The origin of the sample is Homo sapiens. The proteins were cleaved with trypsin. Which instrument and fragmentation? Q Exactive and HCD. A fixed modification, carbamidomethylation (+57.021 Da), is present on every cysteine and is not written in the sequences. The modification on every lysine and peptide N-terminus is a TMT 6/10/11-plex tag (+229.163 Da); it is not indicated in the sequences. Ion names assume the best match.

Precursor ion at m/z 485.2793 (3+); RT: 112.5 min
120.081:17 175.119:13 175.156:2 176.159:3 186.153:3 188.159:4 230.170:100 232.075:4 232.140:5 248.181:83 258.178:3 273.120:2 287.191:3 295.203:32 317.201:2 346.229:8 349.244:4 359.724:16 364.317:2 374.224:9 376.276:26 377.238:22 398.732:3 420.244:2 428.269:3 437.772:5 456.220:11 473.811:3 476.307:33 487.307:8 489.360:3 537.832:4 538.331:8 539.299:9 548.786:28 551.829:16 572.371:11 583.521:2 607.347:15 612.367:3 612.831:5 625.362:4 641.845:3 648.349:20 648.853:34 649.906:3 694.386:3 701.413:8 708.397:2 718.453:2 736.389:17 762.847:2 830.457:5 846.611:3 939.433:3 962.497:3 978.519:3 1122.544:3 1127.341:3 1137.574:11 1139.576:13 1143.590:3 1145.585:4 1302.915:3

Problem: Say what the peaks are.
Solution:
mz,ion
230.170,tag ion
476.307,b2
295.203,y3^2+
376.276,y1
377.238,b1
736.389,b4
120.081,imm. F
359.724,y4^2+
607.347,b3
572.371,y3-NH3
539.299,y7^2+
701.413,y4-NH3
830.457,y5-NH3
349.244,a1
978.519,y6
258.178,y2-NH3^2+
708.397,a4

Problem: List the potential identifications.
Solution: FVMEEGRK [almost certain]

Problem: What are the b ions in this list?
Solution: b1, b2, b3 and b4.

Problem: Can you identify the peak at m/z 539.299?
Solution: The m/z 539.299 peak is y7^2+, meaning the last 7 residues (VMEEGRK), charge 2+.